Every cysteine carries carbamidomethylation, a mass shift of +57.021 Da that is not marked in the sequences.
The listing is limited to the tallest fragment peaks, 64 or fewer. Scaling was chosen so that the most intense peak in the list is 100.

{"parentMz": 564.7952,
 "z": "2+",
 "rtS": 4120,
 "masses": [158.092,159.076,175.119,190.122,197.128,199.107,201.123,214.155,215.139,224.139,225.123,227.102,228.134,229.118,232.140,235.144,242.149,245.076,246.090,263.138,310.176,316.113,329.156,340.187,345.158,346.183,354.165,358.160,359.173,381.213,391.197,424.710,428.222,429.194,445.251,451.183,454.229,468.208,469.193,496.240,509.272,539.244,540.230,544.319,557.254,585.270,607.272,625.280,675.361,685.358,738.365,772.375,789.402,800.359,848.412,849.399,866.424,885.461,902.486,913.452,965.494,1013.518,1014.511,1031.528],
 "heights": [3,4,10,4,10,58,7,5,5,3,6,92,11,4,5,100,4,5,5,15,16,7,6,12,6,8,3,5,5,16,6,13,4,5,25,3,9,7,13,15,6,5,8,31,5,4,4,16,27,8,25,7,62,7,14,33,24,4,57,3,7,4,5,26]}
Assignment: PEINMVVNGR - 99%
Elemental formula: C47H81N15O15S
Calculated mass: 1127.5757 Da
Matched intensity: 52%
Backbone bonds with an ion: 9 of 9
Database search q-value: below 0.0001
Protein's organism: Ruegeria pomeroyi
Neutral mass: 1127.576 Da
Order not fixed by the main ion series: none
Assignments: b2 = 227.102 | y7 = 789.402 | a2 = 199.107 | y8 = 902.486 | y5 = 544.319 | y6 = 675.361 | y9 = 1031.528 | y4 = 445.251 | b3 = 340.187 | int IN = 228.134 | y1 = 175.119 | b4 = 454.229 | y3 = 346.183 | y7-NH3 = 772.375 | int NMV = 345.158 | y3-NH3 = 329.156 | y9-NH3 = 1014.511 | y2 = 232.140 | int NM = 246.090 | int INM = 359.173 | b5 = 585.270 | y8-NH3 = 885.461 | y4-NH3 = 428.222 | y9-H2O = 1013.518 | y1-NH3 = 158.092
Likely co-fragmented peptide: YVQLEDAYK, charge 2, m/z 564.78; its peaks: b2 = 263.138 | y2 = 310.176 | y3 = 381.213 | b3 = 391.197 | y4 = 496.240 | y5 = 625.280 | y6 = 738.365 | y7 = 866.424 | y8 = 965.494

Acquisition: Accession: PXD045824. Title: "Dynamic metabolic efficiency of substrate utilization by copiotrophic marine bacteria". Species in the dataset: Alteromonas macleodii and Ruegeria pomeroyi DSS-3. Protease: trypsin. Measured on Orbitrap Fusion.